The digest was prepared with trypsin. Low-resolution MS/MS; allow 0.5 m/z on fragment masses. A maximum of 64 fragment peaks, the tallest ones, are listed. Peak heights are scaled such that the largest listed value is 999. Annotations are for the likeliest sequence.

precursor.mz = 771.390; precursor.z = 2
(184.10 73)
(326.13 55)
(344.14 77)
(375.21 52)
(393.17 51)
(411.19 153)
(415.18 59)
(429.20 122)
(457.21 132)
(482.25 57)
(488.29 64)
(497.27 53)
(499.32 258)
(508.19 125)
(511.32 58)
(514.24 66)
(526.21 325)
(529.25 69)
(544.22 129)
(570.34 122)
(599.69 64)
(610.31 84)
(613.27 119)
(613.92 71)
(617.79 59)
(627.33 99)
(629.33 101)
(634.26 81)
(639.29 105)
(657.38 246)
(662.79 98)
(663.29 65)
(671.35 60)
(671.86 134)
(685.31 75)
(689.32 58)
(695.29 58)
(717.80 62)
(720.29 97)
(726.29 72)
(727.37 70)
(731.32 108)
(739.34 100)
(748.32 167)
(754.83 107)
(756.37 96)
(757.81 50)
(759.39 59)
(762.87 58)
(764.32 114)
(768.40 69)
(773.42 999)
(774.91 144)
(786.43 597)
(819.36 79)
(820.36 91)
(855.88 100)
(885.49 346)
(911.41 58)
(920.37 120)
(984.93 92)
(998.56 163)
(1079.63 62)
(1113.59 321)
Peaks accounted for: 786.43 (y8), 885.49 (y9), 526.21 (b4-H2O), 1113.59 (y11), 499.32 (y5), 657.38 (y7 or b5), 998.56 (y10), 411.19 (b3-H2O), 671.86 (y12²⁺), 544.22 (b4), 570.34 (y6), 429.20 (b3), 639.29 (b5-H2O), 629.33 (a5), 739.34 (b6-NH3), 756.37 (b6), 184.10 (b2-NH3), 768.40 (y8-H2O), 482.25 (y5-NH3)
Proposed peptide: EAK(+100.02)DLVESAPAALK
Reliability: probable, 90%
Other possibilities: nothing close
PTMs: succinylation on K3
Elemental formula: C67H112N16O25
Monoisotopic mass: 1540.7985 Da
Intensity explained: 44%
Backbone bonds with an ion: 7 of 13
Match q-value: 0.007
Neutral mass: 1540.765 Da
Residues the ladder does not order: E1-A2, E7-S8, P10-K14